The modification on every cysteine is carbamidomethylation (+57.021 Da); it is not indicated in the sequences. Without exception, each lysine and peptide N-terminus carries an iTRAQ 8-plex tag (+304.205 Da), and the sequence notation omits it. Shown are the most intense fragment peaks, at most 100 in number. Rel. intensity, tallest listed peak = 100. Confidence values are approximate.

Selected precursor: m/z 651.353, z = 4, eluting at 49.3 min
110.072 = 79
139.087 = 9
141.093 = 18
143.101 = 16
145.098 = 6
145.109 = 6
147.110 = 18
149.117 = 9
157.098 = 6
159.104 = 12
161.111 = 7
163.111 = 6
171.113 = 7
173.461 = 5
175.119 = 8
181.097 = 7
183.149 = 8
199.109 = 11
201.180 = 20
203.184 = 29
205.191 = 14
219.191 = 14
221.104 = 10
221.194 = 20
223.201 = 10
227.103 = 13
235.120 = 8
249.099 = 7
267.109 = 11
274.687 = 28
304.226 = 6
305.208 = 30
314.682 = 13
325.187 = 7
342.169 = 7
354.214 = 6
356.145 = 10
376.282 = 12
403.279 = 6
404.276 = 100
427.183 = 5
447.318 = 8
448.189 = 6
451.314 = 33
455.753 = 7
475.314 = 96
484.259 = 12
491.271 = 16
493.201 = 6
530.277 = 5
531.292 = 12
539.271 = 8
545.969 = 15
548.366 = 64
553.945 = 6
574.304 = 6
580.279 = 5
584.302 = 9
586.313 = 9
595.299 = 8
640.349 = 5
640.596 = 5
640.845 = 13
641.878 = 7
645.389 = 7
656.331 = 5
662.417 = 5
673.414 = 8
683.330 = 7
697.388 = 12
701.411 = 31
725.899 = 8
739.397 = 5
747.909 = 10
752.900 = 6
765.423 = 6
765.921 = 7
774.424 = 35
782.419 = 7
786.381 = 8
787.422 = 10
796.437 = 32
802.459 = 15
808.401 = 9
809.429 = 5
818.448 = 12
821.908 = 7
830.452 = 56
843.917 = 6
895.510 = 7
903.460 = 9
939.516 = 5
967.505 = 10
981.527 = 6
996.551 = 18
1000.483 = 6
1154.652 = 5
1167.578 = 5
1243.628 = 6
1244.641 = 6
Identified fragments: no assignments
Candidate peptides: not identified
Precursor neutral mass: 2601.383 Da

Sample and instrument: Sample species: Sus scrofa domesticus. Conditions of this sample: run type: fraction series; strain: Duroc x Landrace x Large White crossbred; material: longissimus dorsi skeletal muscle; multiplexed diets: control (1.31% lysine), lysine deficiency (0.83% lysine), lysine rescue, pooled reference; fraction: 12. The protein sample was treated with trypsin for digestion. Instrument and fragmentation method: Orbitrap Fusion, HCD.